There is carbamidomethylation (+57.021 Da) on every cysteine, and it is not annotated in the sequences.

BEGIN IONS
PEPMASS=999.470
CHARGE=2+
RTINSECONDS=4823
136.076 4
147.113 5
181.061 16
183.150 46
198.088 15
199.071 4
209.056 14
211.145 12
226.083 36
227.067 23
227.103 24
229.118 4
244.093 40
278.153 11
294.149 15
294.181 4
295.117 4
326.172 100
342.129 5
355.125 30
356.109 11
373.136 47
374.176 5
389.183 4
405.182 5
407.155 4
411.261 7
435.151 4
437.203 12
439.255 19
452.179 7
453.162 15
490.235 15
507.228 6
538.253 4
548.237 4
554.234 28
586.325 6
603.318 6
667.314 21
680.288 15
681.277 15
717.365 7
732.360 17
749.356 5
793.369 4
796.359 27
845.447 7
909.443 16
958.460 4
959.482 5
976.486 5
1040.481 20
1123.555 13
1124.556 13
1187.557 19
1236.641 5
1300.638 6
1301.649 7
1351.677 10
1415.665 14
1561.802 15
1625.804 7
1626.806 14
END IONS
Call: QDEPIDLFMIEIMEM[+15.9949]K, medium / QDEPIDLFMIEIM[+15.9949]EMK, very low
The site of the modification is ambiguous.
Protein's organism: Homo sapiens
Assignments (first sequence):
- int. PID, 326.172
- b3, 373.136
- int. PI-CO, 183.150
- b2, 244.093
- b2-H2O, 226.083
- b3-H2O, 355.125
- y4, 554.234
- y6, 796.359
- int. EP, 227.103
- b2-NH3, 227.067
- y5, 667.314
- y8, 1040.481
- y9, 1187.557
- int. PIDL, 439.255
- y6-CH4SO, 732.360
- y7, 909.443
- b6-H2O, 680.288
- y4-CH4SO, 490.235
- y2, 294.149
- b6-NH3, 681.277
- b4-NH3, 453.162
- y13-CH4SO, 1561.802
- y11, 1415.665
- y9-CH4SO iso1, 1124.556
- y9-CH4SO, 1123.555
- int. PI, 211.145
- b3-NH3, 356.109
- y7-CH4SO, 845.447
- int. PIDLFM, 717.365
- y10 iso1, 1301.649
- y13, 1625.804
- b4-H2O, 452.179
- int. DLFM, 507.228
- y10, 1300.638
- int. PIDLF, 586.325
- y5-CH4SO, 603.318
- y10-CH4SO, 1236.641
- y8-CH4SO, 976.486
- y3-H2O, 405.182
- y1, 147.113
- int. DEP, 342.129
- int. MIE, 374.176
- b7-H2O, 793.369
- b8, 958.460
- int. ID, 229.118

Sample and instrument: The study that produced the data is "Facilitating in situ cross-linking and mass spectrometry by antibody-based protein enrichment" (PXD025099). In terms of species, the sample is from Homo sapiens. The protein sample was treated with trypsin for digestion. Fragment spectra were generated by HCD and measured on Q Exactive HF.